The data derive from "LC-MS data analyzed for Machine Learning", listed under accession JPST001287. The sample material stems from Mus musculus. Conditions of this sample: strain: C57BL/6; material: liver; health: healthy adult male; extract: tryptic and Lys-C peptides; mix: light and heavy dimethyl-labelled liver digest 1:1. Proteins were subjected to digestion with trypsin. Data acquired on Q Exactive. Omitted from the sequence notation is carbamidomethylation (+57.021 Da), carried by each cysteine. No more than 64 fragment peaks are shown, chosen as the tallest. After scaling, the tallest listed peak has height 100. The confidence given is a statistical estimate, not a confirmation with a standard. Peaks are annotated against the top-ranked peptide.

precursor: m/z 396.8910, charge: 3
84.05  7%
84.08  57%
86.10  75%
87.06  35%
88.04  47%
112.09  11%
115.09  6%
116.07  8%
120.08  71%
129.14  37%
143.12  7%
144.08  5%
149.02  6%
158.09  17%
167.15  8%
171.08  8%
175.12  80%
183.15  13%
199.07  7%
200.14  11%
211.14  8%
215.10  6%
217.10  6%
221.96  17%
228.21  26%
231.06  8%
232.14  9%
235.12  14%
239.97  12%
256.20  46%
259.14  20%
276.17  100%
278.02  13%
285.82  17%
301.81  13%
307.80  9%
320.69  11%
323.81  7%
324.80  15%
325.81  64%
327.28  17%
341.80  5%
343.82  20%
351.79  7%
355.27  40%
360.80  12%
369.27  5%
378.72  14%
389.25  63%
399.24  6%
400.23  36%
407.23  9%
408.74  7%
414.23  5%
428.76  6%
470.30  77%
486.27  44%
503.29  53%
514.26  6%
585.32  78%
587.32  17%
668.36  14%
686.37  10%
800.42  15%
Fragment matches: imm L/I (86.10), imm N (87.06), imm D (88.04), imm R-NH3 (112.09), a1 (129.14), y1-NH3 (158.09), y1 (175.12), a2 (228.21), internal DD (231.06), b2 (256.20), y2-NH3 (259.14), y2 (276.17), a3 (327.28), b3 (355.27), y3 (389.25), b4 (470.30), y4-NH3 (486.27), y4 (503.29), b5 (585.32), y5-NH3 (587.32), b6-H2O (668.36), b6 (686.37), b7 (800.42)
Proposed peptide: K[+28.0313]VVDDTNITR
Certainty: probable
PTMs: dimethylation on K1; Elemental formula: C50H89N15O18; Explained intensity: 62%; Bond coverage: 8 of 9; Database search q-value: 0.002; Protein match: Keratin, type I cytoskeletal 18 (Krt18, P05784); Protein positions: 180-189; Taxon: Mus musculus